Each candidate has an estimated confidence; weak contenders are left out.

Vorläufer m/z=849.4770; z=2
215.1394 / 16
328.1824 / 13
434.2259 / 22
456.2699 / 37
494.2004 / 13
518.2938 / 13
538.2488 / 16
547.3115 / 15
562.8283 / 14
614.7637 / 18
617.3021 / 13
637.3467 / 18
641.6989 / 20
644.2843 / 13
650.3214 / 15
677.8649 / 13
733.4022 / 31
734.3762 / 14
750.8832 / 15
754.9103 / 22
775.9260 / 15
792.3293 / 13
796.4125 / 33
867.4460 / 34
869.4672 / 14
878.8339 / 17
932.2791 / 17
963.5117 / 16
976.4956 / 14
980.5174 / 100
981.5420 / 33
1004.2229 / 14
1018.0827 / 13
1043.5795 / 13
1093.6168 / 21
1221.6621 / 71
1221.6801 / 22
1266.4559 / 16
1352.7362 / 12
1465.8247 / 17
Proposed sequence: RWLPAGDALLQMITI (0.99)
Modifications: none | Molecular formula: C78H128N20O20S | From protein: Elongation factor 2 (Eef2, P58252) | Location: 342-356 | Peptide ends: one end was not made by the enzyme
Assigned peaks:
- 215.14: y2-18
- 434.23: b8(2+)
- 456.27: b3
- 547.31: b10(2+)
- 733.40: b13(2+)
- 796.41: b7
- 867.45: b8
- 963.51: b9-17
- 980.52: b9
- 1093.62: b10
- 1221.68: b11
- 1352.74: b12
- 1465.82: b13

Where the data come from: Biological source: Mus musculus. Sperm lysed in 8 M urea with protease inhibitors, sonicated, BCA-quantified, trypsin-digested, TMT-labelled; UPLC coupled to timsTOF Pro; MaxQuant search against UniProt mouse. Sample conditions: material: sperm from caudal epididymis; time: 8 weeks old; multiplexed genotypes: Tmem232 knockout and wild type. The sample was digested using trypsin. Which instrument? timsTOF Pro. Fragment m/z values are singly charged equivalents where a charge could be assigned, and as recorded otherwise.